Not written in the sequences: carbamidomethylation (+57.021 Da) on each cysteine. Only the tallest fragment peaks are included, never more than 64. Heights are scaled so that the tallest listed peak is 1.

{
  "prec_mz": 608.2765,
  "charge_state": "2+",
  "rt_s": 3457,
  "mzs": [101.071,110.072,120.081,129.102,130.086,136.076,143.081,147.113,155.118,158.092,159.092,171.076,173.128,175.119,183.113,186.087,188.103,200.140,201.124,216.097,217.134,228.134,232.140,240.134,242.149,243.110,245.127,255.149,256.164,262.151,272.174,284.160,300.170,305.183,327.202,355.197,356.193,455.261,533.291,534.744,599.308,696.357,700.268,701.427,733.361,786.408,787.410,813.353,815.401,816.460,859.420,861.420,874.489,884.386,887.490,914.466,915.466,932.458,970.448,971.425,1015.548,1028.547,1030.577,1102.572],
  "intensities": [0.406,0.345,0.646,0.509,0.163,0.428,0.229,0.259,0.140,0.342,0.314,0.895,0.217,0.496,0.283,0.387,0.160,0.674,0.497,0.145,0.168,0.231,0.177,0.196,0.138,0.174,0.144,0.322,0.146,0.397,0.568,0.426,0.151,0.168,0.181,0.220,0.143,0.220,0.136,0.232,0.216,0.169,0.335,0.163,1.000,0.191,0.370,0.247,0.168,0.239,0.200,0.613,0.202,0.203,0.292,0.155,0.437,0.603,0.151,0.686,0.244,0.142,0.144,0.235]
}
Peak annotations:
  175.12 y1 +R
  262.15 y2 +S
  700.27 y5 +YCD
  813.35 y6 +L
  884.39 y7 +A
  971.43 y8 +S
  534.74 y9^2+ +P
  245.13 b2 +FP
  158.09 y1-NH3
  217.13 a2
  120.08 imm F
  136.08 imm Y
Sequence: FPSALYCDSR [99%]
PTMs: only the fixed ones
Calculated monoisotopic mass: 1214.5390 Da
Error: -0.5 ppm
Share of listed intensity explained: 22%
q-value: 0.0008
Measured neutral mass: 1214.538 Da

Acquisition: Derived from Homo sapiens. Sample conditions: material: tumor tissue; clinical group: papillary craniopharyngioma. For digestion, trypsin was used. Acquired on Q Exactive Plus with HCD.